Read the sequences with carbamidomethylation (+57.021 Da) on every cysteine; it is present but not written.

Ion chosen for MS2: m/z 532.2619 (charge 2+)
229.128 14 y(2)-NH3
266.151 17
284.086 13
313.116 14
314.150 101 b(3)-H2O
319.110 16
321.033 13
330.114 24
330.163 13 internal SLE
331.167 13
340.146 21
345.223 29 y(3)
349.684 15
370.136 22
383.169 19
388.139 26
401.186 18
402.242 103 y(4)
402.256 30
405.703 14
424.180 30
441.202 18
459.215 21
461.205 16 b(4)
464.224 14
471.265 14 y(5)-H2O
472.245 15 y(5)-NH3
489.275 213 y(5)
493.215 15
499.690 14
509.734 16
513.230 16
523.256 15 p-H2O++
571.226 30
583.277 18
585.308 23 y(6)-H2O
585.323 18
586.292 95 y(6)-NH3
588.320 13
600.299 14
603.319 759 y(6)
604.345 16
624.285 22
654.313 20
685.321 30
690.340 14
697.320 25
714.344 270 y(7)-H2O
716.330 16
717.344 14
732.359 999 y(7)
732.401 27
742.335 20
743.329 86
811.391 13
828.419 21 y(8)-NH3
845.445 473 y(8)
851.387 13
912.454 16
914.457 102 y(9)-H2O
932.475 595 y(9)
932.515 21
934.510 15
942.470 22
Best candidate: MSLENSGVAR
Probability: 0.99
Formula: C42H74N14O16S | Error: -3.3 ppm | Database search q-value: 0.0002 | Residues whose order the peaks leave open: V8-R10

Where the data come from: Digestion: trypsin. MS used: timsTOF Pro.